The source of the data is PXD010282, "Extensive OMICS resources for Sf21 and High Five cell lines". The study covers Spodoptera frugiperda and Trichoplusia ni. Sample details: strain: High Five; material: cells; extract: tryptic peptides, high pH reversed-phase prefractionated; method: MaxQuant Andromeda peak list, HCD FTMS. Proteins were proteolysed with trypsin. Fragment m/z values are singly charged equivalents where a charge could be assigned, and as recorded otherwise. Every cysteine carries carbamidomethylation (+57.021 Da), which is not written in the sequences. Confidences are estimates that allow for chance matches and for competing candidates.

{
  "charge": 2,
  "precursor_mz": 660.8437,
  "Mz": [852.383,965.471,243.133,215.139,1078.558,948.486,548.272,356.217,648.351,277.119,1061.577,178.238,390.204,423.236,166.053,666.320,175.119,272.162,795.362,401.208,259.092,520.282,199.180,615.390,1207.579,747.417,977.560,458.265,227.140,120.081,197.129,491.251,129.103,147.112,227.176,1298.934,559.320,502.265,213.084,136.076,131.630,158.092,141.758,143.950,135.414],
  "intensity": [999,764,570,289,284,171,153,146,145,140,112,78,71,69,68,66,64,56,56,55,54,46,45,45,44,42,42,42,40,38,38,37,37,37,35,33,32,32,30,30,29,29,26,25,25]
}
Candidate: IEILGEQDFTR (prob. 99%)
Modified residues: none | Precursor error: +0.5 ppm | Bonds covered: 7 of 10
Assigned peaks:
| m/z | ion |
|---|---|
| 120.081 | imm. F |
| 158.092 | y1-NH3+ |
| 175.119 | y1+ |
| 199.180 | int. IL-CO |
| 215.139 | a2+ |
| 227.176 | int. IL |
| 243.133 | b2+ |
| 356.217 | b3+ |
| 423.236 | y3+ |
| 666.320 | y5+ |
| 795.362 | y6+ |
| 852.383 | y7+ |
| 965.471 | y8+ |
| 1078.558 | y9+ |